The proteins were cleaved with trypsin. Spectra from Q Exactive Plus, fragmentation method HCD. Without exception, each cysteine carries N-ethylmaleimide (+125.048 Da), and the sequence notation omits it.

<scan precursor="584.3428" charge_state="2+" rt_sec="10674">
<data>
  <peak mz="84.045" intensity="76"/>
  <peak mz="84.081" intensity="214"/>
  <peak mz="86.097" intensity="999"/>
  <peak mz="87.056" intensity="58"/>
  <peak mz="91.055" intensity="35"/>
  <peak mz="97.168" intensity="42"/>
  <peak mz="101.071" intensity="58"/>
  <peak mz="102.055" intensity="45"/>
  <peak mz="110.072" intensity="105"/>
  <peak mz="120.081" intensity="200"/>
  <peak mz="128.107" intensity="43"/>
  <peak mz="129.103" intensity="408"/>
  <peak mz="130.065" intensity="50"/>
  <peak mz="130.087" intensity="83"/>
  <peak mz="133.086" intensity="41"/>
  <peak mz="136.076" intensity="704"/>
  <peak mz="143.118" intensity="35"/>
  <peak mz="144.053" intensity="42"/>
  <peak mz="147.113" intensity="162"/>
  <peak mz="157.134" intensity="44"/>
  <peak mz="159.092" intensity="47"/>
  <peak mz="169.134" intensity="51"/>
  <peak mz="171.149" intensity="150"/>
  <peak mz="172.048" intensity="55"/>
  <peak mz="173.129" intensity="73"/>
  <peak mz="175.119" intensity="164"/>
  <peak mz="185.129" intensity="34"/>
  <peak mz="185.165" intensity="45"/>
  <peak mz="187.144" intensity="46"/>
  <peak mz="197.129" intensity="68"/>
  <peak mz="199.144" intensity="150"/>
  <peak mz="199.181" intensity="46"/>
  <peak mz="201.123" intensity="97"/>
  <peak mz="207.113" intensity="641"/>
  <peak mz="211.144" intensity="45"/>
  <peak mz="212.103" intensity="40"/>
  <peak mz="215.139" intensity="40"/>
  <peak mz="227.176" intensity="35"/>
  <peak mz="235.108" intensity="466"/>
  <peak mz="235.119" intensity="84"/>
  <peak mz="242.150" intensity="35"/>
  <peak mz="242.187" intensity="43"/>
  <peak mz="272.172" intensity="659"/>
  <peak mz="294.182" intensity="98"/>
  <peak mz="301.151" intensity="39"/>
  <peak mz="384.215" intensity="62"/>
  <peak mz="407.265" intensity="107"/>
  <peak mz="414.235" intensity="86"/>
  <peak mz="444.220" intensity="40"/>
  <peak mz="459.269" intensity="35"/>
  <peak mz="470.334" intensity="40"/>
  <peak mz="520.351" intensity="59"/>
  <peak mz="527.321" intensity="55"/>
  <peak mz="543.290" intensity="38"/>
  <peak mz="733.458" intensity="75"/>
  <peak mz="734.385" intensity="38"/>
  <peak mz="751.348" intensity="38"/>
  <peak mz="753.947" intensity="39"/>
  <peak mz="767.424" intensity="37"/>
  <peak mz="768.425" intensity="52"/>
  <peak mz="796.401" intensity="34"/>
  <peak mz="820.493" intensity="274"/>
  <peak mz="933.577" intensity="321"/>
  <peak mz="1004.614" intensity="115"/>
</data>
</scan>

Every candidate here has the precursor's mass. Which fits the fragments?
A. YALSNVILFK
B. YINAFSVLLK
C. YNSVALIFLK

Option: A; peptide: YALSNVILFK. Compare the matched b and y ions: 9 for A, 2 for B and 4 for C.

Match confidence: 99%
What each peak is: 84.081 (K-NH3 immonium), 86.097 (L/I immonium), 87.056 (N immonium), 120.081 (F immonium), 129.103 (y1-H2O), 130.087 (y1-NH3), 136.076 (Y immonium), 147.113 (y1), 157.134 (int(AL-CO)), 173.129 (int(LS-CO)), 185.129 (int(AL)), 199.181 (int(IL-CO)), 201.123 (int(LS)), 207.113 (a2), 227.176 (int(IL)), 235.108 (b2), 294.182 (y2), 301.151 (int(SNV)), 407.265 (y3), 414.235 (int(LSNV)), 520.351 (y4), 733.458 (y6), 820.493 (y7), 933.577 (y8), 1004.614 (y9)